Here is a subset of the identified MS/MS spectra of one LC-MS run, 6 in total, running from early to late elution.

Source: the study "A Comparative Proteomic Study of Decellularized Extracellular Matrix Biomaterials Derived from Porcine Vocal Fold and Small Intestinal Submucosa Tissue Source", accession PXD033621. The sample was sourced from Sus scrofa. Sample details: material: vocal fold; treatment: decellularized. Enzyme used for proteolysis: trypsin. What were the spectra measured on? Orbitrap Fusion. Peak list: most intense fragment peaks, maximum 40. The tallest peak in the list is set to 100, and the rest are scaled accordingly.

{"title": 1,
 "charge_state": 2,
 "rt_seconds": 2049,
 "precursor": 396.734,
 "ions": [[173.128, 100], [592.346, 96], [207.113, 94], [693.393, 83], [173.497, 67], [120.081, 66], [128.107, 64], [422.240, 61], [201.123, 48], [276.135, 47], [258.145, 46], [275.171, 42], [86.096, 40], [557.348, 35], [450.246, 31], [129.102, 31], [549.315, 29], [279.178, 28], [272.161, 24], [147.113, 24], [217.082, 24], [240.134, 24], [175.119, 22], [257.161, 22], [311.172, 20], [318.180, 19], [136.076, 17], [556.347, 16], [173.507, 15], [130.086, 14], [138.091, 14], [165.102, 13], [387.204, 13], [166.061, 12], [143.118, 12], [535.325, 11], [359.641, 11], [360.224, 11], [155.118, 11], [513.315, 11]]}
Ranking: {"VTGLFQK": 0.99}
Calculated mass: 791.4541 Da | Bonds covered: 6 of 6
Annotated peaks: 147.113 = y1, 275.171 = y2, 422.240 = y3, 535.325 = y4, 592.346 = y5, 693.393 = y6, 201.123 = b2, 258.145 = b3, 129.102 = y1-H2O, 130.086 = y1-NH3, 257.161 = y2-H2O, 240.134 = b3-H2O, 173.128 = a2, 272.161 = int TGL, 276.135 = int FQ, 318.180 = int GLF, 86.096 = immonium L/I, 120.081 = immonium F

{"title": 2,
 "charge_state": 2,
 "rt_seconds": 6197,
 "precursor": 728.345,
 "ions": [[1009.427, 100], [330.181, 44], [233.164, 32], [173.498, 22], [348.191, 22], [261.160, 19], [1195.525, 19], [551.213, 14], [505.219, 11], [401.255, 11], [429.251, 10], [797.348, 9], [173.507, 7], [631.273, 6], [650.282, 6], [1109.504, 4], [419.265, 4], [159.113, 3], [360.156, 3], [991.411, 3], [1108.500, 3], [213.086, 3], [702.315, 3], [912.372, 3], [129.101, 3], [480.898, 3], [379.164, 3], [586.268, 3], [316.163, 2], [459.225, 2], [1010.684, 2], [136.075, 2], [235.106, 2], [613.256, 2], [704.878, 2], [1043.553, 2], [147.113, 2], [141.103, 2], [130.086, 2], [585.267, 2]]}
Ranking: {"LFSVPDFVGDAC[+58.0055]K": 0.99}
Calculated mass: 1454.6752 Da | Bonds covered: 9 of 12
Annotated peaks: 147.113 = y1, 379.164 = y3, 551.213 = y5, 650.282 = y6, 797.348 = y7, 912.372 = y8, 1009.427 = y9, 505.219 = y9 2+, 1108.500 = y10, 1195.525 = y11, 261.160 = b2, 348.191 = b3, 129.101 = y1-H2O, 130.086 = y1-NH3, 991.411 = y9-H2O, 330.181 = b3-H2O, 429.251 = b4-H2O, 233.164 = a2, 213.086 = int PD, 235.106 = int FS, 360.156 = int PDF, 459.225 = int VPDF, 631.273 = int PDFVGD, 1109.504 = y10 M+1

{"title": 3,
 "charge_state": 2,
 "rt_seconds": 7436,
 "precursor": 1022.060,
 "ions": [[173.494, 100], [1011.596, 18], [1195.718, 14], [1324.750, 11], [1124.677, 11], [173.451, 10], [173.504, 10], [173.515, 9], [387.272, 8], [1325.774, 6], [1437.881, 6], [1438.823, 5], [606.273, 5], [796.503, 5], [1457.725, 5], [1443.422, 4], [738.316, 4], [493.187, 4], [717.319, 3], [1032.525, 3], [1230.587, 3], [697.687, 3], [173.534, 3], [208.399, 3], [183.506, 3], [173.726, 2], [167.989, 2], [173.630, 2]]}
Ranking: {"FESEILEAISQNPVVIVR": 0.90}
Calculated mass: 2042.1048 Da | Bonds covered: 8 of 17
Annotated peaks: 387.272 = y3, 796.503 = y7, 1011.596 = y9, 1124.677 = y10, 1195.718 = y11, 1324.750 = y12, 493.187 = b4, 606.273 = b5, 1032.525 = b9, 1230.587 = b11-NH3

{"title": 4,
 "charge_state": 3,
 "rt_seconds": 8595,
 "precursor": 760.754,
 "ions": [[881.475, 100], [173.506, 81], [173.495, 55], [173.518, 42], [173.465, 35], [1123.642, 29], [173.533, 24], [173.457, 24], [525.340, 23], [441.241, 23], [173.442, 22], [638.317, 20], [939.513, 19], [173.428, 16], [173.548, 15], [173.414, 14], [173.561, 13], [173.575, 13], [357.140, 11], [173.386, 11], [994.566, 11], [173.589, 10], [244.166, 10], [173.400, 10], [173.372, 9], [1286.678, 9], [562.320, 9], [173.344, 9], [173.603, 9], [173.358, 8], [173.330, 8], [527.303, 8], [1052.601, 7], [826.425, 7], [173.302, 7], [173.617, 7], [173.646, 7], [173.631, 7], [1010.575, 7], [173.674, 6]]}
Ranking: {"LQVQLEDLLAYLPSGDPALPK": 0.90}
Calculated mass: 2279.2413 Da | Bonds covered: 8 of 20
Annotated peaks: 244.166 = y2, 525.340 = y5, 881.475 = y9, 441.241 = y9 2+, 994.566 = y10, 826.425 = b7, 939.513 = b8, 1052.601 = b9, 1123.642 = b10, 357.140 = int PSGD

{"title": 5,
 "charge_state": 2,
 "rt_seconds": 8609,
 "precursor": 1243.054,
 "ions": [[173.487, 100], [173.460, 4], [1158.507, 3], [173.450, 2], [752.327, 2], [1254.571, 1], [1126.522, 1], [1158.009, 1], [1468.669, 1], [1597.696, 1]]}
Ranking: {"GLPWSC[+58.0055]SVEDVQNFLSDC[+58.0055]TIR": 0.90}
Calculated mass: 2484.0937 Da | Bonds covered: 6 of 20
Annotated peaks: 752.327 = y6, 1126.522 = y9, 1254.571 = y10, 1468.669 = y12, 1597.696 = y13, 1158.009 = y19 2+, 1158.507 = y19 2+ M+1

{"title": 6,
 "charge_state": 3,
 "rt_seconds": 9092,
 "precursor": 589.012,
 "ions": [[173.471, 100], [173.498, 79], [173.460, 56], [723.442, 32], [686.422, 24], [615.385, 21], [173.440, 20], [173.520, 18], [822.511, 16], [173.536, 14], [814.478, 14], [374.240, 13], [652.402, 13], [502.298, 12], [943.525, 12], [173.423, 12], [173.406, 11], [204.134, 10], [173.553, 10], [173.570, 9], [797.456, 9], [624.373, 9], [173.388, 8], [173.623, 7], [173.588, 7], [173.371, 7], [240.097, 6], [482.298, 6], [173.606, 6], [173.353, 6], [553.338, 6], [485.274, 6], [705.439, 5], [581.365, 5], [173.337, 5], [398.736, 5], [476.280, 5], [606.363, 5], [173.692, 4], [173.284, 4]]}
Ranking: {"VPATIVAAVEQALQGLGK": 0.99}
Calculated mass: 1764.0145 Da | Bonds covered: 11 of 17
Annotated peaks: 204.134 = y2, 374.240 = y4, 502.298 = y5, 615.385 = y6, 686.422 = y7, 814.478 = y8, 943.525 = y9, 482.298 = b5, 581.365 = b6, 652.402 = b7, 723.442 = b8, 822.511 = b9, 485.274 = y5-NH3, 797.456 = y8-NH3, 705.439 = b8-H2O, 553.338 = int PATIVA